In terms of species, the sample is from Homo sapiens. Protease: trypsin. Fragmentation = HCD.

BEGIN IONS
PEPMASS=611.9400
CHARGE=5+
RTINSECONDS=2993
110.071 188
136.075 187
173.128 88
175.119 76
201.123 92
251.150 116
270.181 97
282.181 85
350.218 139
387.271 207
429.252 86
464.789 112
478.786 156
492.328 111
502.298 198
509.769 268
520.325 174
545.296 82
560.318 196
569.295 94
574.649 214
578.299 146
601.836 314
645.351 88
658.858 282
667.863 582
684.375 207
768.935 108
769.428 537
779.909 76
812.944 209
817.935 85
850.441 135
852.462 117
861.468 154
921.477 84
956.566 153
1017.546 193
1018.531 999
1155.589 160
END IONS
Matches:
* LSVLHIHGVYTNPSGIVLHPAGYQN[+0.9840]VLR: 0.90
Modified residues: deamidation on N25 | Elemental formula: C140H219N39O38 | Calculated monoisotopic mass: 3054.6403 Da | Intensity explained: 86% | Taxon: Homo sapiens | Neutral mass: 3054.664 Da
Ions assigned:
175.119 → y1
387.271 → y3
502.298 → y4
850.441 → y7
921.477 → y8
1018.531 → y9
509.769 → y9++
1155.589 → y10
578.299 → y10++
684.375 → y12++
769.428 → y14++
812.944 → y15++
861.468 → y16++
574.649 → y16+++
201.123 → b2
429.252 → b8++
956.566 → b9
478.786 → b9++
560.318 → b10++
667.863 → b12++
852.462 → y16-H2O++
282.181 → b3-H2O
601.836 → b11-H2O++
658.858 → b12-H2O++
779.909 → b15-NH3++
173.128 → a2
251.150 → internal LH
270.181 → internal GIV
350.218 → internal VLH
110.071 → immonium H
136.075 → immonium Y